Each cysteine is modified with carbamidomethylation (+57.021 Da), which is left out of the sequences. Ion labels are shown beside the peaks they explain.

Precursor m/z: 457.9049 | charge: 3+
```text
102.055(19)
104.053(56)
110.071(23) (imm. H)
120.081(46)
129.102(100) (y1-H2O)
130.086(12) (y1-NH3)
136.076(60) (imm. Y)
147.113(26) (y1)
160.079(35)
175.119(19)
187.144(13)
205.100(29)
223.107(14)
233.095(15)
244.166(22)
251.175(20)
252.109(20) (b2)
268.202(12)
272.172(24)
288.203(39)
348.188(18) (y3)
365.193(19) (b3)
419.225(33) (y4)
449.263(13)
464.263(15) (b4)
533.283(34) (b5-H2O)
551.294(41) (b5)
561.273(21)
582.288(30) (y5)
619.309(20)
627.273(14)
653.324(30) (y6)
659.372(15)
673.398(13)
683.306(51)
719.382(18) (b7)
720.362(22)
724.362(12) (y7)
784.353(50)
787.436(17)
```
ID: NHLVSPAAYASNK - 99%
Modifications: none; Calculated monoisotopic mass: 1370.6943 Da; Share of listed intensity explained: 45%; Bond coverage: 10 of 12; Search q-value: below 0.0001; Observed mass: 1370.693 Da

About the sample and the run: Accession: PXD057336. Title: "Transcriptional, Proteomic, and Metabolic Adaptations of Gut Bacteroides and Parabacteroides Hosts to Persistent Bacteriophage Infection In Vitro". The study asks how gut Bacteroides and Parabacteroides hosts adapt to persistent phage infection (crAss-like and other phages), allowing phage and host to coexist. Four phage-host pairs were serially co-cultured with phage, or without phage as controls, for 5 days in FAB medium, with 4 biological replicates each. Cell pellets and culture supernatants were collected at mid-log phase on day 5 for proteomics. Digest: trypsin. Fragmentation by HCD; spectra measured on Orbitrap Exploris 480.